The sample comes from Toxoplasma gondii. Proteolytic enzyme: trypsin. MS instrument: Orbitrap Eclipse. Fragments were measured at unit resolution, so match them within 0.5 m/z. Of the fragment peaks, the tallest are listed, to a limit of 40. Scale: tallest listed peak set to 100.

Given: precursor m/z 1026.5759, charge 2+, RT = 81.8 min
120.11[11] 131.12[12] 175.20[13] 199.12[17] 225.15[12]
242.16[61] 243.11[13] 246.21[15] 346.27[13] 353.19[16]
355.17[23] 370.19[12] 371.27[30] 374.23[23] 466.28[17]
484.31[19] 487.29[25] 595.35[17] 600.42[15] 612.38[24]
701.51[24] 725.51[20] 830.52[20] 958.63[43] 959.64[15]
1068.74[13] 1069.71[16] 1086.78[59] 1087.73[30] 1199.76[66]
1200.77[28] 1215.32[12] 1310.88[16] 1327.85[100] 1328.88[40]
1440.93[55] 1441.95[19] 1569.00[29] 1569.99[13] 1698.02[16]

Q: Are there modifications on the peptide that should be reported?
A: No, nothing to report.

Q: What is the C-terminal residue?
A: Arginine, symbol R.

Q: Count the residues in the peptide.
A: Length: 17 residues.

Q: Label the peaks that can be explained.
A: 175.20 (y1+ +R); 246.21 (y2+ +A); 374.23 (y3+ +Q); 487.29 (y4+ +L); 600.42 (y5+ +L); 701.51 (y6+ +T); 830.52 (y7+ +E); 958.63 (y8+ +Q); 1086.78 (y9+ +Q); 1199.76 (y10+ +L); 1327.85 (y11+ +Q); 1440.93 (y12+ +I); 1569.00 (y13+ +Q); 1698.02 (y14+ +E); 242.16 (b2+ +LQ); 355.17 (b3+ +L); 484.31 (b4+ +E); 612.38 (b5+ +Q); 725.51 (b6+ +I); 1068.74 (y9-H2O+); 1069.71 (y9-NH3+); 1310.88 (y11-NH3+); 225.15 (b2-NH3+); 466.28 (b4-H2O+); 595.35 (b5-NH3+); 959.64 (y8+ iso1); 1087.73 (y9+ iso1); 1200.77 (y10+ iso1); 1328.88 (y11+ iso1); 1441.95 (y12+ iso1); 1569.99 (y13+ iso1)

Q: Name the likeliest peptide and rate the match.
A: LQLEQIQLQQETLLQAR
How sure: 0.99

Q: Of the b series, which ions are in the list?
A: b2, b3, b4, b5 and b6.

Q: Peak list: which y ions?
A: y1, y2, y3, y4, y5, y6, y7, y8, y9, y10, y11, y12, y13 and y14.